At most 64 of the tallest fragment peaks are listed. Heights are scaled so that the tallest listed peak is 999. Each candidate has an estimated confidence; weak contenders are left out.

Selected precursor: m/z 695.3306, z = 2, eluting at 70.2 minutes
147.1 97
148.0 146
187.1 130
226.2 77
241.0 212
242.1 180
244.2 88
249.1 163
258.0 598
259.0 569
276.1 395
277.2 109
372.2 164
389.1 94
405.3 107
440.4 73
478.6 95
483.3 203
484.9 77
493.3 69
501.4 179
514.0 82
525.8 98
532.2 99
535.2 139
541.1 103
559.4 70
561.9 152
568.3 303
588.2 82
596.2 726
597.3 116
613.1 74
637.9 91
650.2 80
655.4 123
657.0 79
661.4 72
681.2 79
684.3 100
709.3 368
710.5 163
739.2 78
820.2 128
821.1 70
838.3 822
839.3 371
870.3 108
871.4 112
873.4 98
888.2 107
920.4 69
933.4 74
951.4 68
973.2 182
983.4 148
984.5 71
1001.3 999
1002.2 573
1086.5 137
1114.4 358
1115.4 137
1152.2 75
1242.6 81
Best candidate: SEEHLIEYLQE
Estimated confidence: 0.99
Molecular formula: C61H92N14O23
Monoisotopic mass: 1388.6460 Da
Precursor error: +0.5 ppm
Share of listed intensity explained: 56%
Backbone bonds with an ion: 7 of 10
Neutral mass: 1388.647 Da
Identified fragments:
148.0: y1
276.1: y2
389.1: y3
681.2: y5
483.3: b4
596.2: b5
709.3: b6
838.3: b7
1001.3: b8
501.4: b8++
1114.4: b9
1242.6: b10
372.2: y3-NH3
535.2: y4-NH3
820.2: b7-H2O
983.4: b8-H2O
1086.5: a9
597.3: b5 13C
710.5: b6 13C
821.1: b7-H2O 13C
839.3: b7 13C
984.5: b8-H2O 13C
1002.2: b8 13C
1115.4: b9 13C

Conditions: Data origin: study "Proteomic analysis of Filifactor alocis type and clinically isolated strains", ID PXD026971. organism=Filifactor alocis. Conditions of this sample: material: cells; medium: fastidious anaerobe agar; time: 3 days; extract: tryptic digest (PreOmics iST). Enzyme used for proteolysis: trypsin. Instrument: Orbitrap Fusion (fragmentation by HCD). Expect fragment mass errors of up to 0.5 m/z.